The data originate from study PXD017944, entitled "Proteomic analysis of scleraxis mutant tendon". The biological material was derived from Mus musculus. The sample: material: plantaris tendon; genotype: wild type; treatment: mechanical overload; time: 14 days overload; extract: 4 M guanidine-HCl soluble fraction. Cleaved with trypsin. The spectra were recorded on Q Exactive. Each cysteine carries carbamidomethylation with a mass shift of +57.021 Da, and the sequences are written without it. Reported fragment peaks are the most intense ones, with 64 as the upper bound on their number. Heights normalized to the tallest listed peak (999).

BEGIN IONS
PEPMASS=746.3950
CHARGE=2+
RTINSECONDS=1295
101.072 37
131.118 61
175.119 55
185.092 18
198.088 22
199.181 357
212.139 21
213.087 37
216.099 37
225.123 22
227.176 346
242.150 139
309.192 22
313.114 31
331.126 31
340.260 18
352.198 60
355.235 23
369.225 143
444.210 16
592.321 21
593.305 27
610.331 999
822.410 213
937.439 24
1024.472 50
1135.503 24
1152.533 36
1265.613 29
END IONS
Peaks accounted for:
175.12: y1
369.23: y3
610.33: y6
822.41: y8
937.44: y9
1024.47: y10
1152.53: y11
1265.61: y12
227.18: b2
340.26: b3
352.20: y3-17
592.32: y6-18
593.31: y6-17
1135.50: y11-17
199.18: a2
185.09: internal SP
198.09: internal QS-18
213.09: internal DP
216.10: internal QS
242.15: internal IQ
313.11: internal QSD-18
331.13: internal QSD
355.24: internal LIQ
444.21: internal IQSD
101.07: Imm-Q
Call: ILIQSDPDPGSPPR (high, 99%)
Mass error: +1.7 ppm | Share of listed intensity explained: 96% | Bonds covered: 8 of 13 | Precursor neutral mass: 1490.775 Da | Residues whose order the peaks leave open: P7-D8, P9-S11